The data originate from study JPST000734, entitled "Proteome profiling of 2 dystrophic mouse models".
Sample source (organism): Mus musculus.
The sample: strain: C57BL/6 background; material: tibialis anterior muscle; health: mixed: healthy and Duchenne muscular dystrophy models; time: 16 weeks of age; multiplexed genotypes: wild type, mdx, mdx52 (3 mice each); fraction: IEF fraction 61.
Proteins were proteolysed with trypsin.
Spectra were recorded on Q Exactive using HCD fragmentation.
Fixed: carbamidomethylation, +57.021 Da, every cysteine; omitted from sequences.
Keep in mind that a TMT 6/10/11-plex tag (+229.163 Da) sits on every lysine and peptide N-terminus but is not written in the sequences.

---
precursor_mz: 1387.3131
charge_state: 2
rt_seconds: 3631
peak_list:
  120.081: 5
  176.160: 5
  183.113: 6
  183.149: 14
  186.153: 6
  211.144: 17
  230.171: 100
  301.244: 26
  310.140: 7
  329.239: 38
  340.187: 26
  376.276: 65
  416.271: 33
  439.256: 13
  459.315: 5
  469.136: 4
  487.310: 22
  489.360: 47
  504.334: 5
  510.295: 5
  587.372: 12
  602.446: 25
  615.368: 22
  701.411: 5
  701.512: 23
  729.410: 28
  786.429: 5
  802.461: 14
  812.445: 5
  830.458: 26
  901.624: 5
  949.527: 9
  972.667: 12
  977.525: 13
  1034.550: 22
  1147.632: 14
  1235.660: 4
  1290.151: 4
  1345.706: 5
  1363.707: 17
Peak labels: 376.276 y1 | 489.360 y2 | 602.446 y3 | 701.512 y4 | 901.624 y6 | 972.667 y7 | 329.239 b1 | 416.271 b2 | 487.310 b3 | 615.368 b4 | 729.410 b5 | 830.458 b6 | 977.525 b7 | 1034.550 b8 | 1147.632 b9 | 1363.707 b11 | 812.445 b6-18 | 1345.706 b11-18 | 301.244 a1 | 459.315 a3 | 587.372 a4 | 701.411 a5 | 802.461 a6 | 949.527 a7 | 183.149 int. PL-28 | 211.144 int. PL | 340.187 int. EPL | 439.256 int. PLEV | 510.295 int. PLEVA | 120.081 F immonium | 230.171 intact tag
Top candidate: VSAQNTFGISEPLEVASIVIIK
Probability correct: 99%
Molecular formula: C121[13C]8H215N27[15N]2O37 | Precursor error: +2.7 ppm | Intensity explained: 94% | Backbone bonds with an ion: 16 of 21 | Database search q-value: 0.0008 | Protein: Titin (Ttn, A2ASS6) | Position in protein: 32587-32608 | Protein's organism: Mus musculus | Observed mass: 2772.612 Da | Order not fixed by the main ion series: S10-E11, P12-V15, S17-I18